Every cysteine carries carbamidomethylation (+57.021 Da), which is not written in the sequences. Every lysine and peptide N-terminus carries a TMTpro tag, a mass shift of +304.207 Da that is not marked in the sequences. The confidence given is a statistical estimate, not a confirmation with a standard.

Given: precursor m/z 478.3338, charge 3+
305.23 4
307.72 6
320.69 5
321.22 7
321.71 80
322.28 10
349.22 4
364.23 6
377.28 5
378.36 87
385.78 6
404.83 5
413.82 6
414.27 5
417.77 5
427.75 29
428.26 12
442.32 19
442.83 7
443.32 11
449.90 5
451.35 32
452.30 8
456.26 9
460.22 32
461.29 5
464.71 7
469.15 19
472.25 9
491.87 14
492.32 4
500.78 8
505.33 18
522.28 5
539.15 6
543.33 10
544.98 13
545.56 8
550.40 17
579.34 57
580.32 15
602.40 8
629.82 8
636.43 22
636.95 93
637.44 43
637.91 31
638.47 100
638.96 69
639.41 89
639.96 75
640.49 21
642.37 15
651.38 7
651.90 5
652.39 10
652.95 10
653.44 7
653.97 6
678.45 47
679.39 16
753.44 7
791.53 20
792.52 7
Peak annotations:
y1 451.35
b5²⁺ 442.32
y2 550.40
b6²⁺ 491.87
b2-NH3 543.33
y1 iso1 452.30
b4²⁺ 385.78
Ranking:
  RVPLLVK, 90%
Precursor mass error: +0.6 ppm
Explained intensity: 8%
Cleavages seen: 3 of 6
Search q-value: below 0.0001
Protein match: Dihydroorotate dehydrogenase (quinone) (pyrD, A0ABY3WW22)
Position in protein: 216-222
Taxon: Streptomyces formicae
Measured neutral mass: 1431.980 Da
Residues whose order the peaks leave open: R1-L4

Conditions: The sample under study is from Streptomyces formicae. Proteins were digested with trypsin. MS2 spectra: CID, acquired on Orbitrap Eclipse. Fragment masses are of low resolution, good to about 0.5 m/z.